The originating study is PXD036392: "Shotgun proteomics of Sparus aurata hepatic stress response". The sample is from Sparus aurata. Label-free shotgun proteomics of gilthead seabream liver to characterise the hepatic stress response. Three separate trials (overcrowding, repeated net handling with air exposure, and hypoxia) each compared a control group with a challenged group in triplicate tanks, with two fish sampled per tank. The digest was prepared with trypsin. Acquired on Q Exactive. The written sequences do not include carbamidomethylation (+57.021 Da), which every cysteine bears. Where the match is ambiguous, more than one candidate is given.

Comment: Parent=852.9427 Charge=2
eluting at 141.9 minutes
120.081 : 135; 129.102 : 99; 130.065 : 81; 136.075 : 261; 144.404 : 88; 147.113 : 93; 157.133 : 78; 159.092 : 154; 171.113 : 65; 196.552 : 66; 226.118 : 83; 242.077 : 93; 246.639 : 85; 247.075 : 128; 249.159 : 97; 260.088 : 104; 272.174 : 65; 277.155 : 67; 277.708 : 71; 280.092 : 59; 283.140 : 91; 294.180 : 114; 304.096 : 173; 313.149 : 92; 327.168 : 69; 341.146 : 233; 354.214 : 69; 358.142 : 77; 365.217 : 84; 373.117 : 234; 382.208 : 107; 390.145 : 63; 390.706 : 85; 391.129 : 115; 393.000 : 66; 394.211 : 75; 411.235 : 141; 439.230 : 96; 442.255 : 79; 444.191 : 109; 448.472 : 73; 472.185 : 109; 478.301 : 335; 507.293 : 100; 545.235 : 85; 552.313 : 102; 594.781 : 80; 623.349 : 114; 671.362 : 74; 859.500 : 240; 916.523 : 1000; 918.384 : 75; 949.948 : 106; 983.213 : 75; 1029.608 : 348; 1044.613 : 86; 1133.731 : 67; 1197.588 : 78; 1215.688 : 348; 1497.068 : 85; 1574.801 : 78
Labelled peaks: {"147.113": "y(1)", "294.180": "y(2)", "365.217": "y(3)", "478.301": "y(4)", "859.500": "y(8)", "916.523": "y(9)", "1029.608": "y(10)", "1215.688": "y(11)", "247.075": "b(2)", "304.096": "b(3)", "391.129": "b(4)", "129.102": "y(1)-H2O", "277.155": "y(2)-NH3", "373.117": "b(4)-H2O", "472.185": "b(5)-H2O", "171.113": "int. LG", "242.077": "int. DGS-H2O", "260.088": "int. DGS", "283.140": "int. PNA", "382.208": "int. LGPN", "120.081": "imm. F", "159.092": "imm. W"}
Assignment: MDGSVWLGPNAVLAFK (confidence 0.99)
Mods: none | Molecular formula: C79H121N19O21S | Monoisotopic mass: 1703.8705 Da | Share of listed intensity explained: 54% | Backbone bonds with an ion: 11 of 15 | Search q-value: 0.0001 | From protein: L-2-hydroxyglutarate dehydrogenase, mitochondrial (L2HGDH, A0A671X3U8) | Protein's organism: Sparus aurata | Order not shown by the fragments: M1-D2, P9-V12